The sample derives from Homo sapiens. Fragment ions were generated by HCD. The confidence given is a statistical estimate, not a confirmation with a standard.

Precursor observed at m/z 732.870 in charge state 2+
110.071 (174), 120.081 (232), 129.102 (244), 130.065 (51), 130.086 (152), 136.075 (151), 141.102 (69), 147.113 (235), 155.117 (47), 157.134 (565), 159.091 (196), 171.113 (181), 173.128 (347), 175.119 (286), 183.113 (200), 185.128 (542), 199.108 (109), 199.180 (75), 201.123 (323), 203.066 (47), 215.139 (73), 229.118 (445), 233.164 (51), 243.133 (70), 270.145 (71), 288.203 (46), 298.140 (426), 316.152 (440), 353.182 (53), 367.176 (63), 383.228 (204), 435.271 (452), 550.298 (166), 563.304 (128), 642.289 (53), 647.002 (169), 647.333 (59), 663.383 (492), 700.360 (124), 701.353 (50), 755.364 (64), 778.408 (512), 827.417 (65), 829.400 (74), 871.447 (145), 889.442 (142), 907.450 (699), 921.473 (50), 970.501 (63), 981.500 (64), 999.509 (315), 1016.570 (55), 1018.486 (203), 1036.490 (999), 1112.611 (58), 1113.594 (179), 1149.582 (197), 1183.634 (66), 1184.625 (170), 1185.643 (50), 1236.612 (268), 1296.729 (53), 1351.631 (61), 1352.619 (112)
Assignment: LDSLEEDLDFLR [90%]
Monoisotopic mass: 1463.7144 Da
Organism: Homo sapiens
Residues whose order the peaks leave open: none
What each peak is:
110.071 174 n/a
120.081 232 immonium F
129.102 244 n/a
130.065 51 n/a
130.086 152 n/a
136.075 151 n/a
141.102 69 n/a
147.113 235 n/a
155.117 47 n/a
157.134 565 n/a
159.091 196 n/a
171.113 181 n/a
173.128 347 n/a
175.119 286 y1
183.113 200 n/a
185.128 542 n/a
199.108 109 n/a
199.180 75 n/a
201.123 323 a2
203.066 47 int DS
215.139 73 int LE-CO
229.118 445 b2
233.164 51 n/a
243.133 70 int LE
270.145 71 n/a
288.203 46 y2
298.140 426 b3-H2O
316.152 440 b3
353.182 53 n/a
367.176 63 n/a
383.228 204 n/a
435.271 452 y3
550.298 166 y4
563.304 128 n/a
642.289 53 n/a
647.002 169 n/a
647.333 59 n/a
663.383 492 y5
700.360 124 n/a
701.353 50 n/a
755.364 64 n/a
778.408 512 y6
827.417 65 n/a
829.400 74 n/a
871.447 145 n/a
889.442 142 y7-H2O
907.450 699 y7
921.473 50 n/a
970.501 63 n/a
981.500 64 n/a
999.509 315 n/a
1016.570 55 n/a
1018.486 203 y8-H2O
1036.490 999 y8
1112.611 58 n/a
1113.594 179 n/a
1149.582 197 y9
1183.634 66 n/a
1184.625 170 n/a
1185.643 50 n/a
1236.612 268 y10
1296.729 53 n/a
1351.631 61 y11
1352.619 112 n/a